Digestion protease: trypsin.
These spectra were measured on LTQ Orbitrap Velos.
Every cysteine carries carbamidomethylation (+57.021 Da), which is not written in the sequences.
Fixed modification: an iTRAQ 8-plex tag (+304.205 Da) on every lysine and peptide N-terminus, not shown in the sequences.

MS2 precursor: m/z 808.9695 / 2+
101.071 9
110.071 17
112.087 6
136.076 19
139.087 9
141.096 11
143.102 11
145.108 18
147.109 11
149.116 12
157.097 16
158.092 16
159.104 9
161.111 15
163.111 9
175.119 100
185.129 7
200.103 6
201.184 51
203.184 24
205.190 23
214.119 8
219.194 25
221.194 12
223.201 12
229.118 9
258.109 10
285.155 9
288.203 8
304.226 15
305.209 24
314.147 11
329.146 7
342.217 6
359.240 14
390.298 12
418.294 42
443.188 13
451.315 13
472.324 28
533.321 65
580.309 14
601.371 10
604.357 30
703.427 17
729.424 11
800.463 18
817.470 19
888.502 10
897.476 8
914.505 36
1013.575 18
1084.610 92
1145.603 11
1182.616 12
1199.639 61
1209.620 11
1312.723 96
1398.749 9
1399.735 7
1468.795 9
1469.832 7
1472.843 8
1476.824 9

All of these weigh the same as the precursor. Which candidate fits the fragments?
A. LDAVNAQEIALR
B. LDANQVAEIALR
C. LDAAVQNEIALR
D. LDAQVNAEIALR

Select A (LDAVNAQEIALR). The counts of b and y ions that match are 18 for A, 12 for B, 12 for C and 12 for D.

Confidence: 99%
Labelled peaks: imm. Q 101.07, imm. R-NH3 112.09, y1-NH3 158.09, y1 175.12, internal IA 185.13, internal AQ 200.10, internal VN 214.12, internal QE 258.11, internal AVN 285.16, y2 288.20, internal NAQ 314.15, internal AQE 329.15, y3-NH3 342.22, y3 359.24, a1 390.30, b1 418.29, internal NAQE 443.19, y4 472.32, b2 533.32, y5 601.37, b3 604.36, b4 703.43, y6 729.42, y7 800.46, b5 817.47, b6 888.50, y8-NH3 897.48, y8 914.51, y9 1013.58, y10 1084.61, b8 1145.60, y11-NH3 1182.62, y11 1199.64